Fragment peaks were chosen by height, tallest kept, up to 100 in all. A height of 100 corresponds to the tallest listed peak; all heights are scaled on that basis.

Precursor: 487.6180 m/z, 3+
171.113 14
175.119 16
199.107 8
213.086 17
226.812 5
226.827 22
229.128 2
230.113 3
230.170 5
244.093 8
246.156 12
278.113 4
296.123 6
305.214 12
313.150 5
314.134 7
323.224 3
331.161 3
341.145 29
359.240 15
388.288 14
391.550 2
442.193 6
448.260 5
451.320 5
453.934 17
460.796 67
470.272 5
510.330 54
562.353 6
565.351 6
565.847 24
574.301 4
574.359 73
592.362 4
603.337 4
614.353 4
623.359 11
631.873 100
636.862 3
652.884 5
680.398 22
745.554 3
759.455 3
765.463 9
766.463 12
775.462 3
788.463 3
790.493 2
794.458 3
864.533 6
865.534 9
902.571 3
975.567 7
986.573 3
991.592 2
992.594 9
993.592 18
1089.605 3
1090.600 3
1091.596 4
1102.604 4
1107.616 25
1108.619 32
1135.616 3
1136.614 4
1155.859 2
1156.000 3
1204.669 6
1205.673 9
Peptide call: TPDQVK[TMTpro]EIAR (prob. 99%)
Elemental formula: C57[13C]7H110N16[15N]2O20
Theoretical neutral mass: 1459.8319 Da
Explained intensity: 66%
Bonds covered: 8 of 9
Peak labels: 631.873 = y8++, 574.359 = y7++, 460.796 = y5++, 510.330 = y6++, 341.145 = int(PDQ), 565.847 = y7-NH3++, 680.398 = y9++, 213.086 = int(PD), 453.934 = y9+++, 175.119 = y1, 359.240 = y3, 171.113 = a2, 246.156 = y2, 305.214 = cleaved tag, 623.359 = y8-NH3++, 244.093 = int(DQ), 199.107 = b2, 314.134 = b3, 296.123 = b3-H2O, 565.351 = y7-H2O++, 442.193 = b4, 562.353 = int(K[TMTpro]E), 470.272 = y4-H2O, 1102.604 = b7, 775.462 = int(DQVK[TMTpro]), 902.571 = y5-H2O, 229.128 = y2-NH3

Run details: The digesting enzyme was trypsin. Spectra from Orbitrap Fusion Lumos.